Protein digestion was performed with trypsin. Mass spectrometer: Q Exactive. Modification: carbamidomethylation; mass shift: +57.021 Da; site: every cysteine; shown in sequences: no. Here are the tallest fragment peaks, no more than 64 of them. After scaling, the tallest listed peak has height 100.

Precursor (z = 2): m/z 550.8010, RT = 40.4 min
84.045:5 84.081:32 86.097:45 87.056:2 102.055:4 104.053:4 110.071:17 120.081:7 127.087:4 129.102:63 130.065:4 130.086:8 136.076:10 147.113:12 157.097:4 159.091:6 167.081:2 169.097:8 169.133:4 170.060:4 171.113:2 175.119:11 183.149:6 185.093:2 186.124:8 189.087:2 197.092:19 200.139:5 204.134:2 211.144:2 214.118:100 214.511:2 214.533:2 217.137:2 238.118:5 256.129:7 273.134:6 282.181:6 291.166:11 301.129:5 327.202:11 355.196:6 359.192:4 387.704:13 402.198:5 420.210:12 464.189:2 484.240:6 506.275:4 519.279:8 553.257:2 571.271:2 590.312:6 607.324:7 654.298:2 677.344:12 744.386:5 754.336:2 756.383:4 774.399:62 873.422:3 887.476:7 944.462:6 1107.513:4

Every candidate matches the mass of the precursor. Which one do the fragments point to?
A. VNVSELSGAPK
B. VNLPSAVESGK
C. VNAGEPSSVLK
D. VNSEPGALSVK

Choose B, VNLPSAVESGK. Matched b and y ions: 3 for A, 12 for B, 3 for C and 3 for D.

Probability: 0.99
Interpreted peaks: 84.045 immonium E-H2O; 84.081 immonium K-NH3; 86.097 immonium L/I; 87.056 immonium N; 102.055 immonium E; 129.102 y1-H2O; 130.086 y1-NH3; 147.113 y1; 157.097 internal PS-CO; 167.081 internal PS-H2O; 171.113 internal AV; 183.149 internal LP-CO; 185.093 internal PS; 186.124 a2; 197.092 b2-NH3; 204.134 y2; 211.144 internal LP; 214.118 b2; 238.118 internal PSA-H2O; 256.129 internal PSA; 291.166 y3; 327.202 b3; 355.196 internal PSAV; 387.704 y8 2+; 402.198 y4-H2O; 420.210 y4; 484.240 internal PSAVE; 519.279 y5; 571.271 internal PSAVES; 590.312 y6; 677.344 y7; 756.383 y8-H2O; 774.399 y8; 887.476 y9